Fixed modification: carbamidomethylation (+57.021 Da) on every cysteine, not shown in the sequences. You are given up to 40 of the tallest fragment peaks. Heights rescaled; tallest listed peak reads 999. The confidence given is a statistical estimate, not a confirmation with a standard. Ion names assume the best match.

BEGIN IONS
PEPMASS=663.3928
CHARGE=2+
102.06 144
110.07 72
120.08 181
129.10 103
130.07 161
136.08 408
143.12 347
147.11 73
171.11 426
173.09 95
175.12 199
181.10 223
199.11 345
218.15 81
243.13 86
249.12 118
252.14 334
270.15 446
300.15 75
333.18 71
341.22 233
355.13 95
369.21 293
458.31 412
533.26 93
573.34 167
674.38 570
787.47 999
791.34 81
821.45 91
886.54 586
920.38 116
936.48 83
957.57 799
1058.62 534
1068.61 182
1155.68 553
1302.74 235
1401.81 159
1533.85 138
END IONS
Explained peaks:
mz,ion
143.12,a2
171.11,b2
173.09,internal-TA
175.12,y1
181.10,internal-PT-H2O
199.11,internal-PT
252.14,internal-PTA-H2O
270.15,internal-PTA
341.22,a4
369.21,b4
458.31,y4
573.34,y5
674.38,y6
787.47,y7
886.54,y8
957.57,y9
1058.62,y10
1155.68,y11
What it could be:
  GIPTAVLTDLGIR - 99%
Chemical formula: C59H104N16O18; Calculated mass: 1324.7715 Da; Explained intensity: 73%; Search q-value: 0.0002; Source protein: Uncharacterized protein (SRIMR7_14960, A0ABY3YZH0); Location: 288-300; Species: Streptomyces rimosus; Precursor neutral mass: 1324.771 Da; Order taken from the database: G1-I2, L10-I12

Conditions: Source organism: Streptomyces rimosus subsp. rimosus. Conditions of this sample: material: cells. Protein cleavage by trypsin. The instrument used was Q Exactive HF. Fragment peaks have been charge-reduced to 1+ wherever their charge could be determined.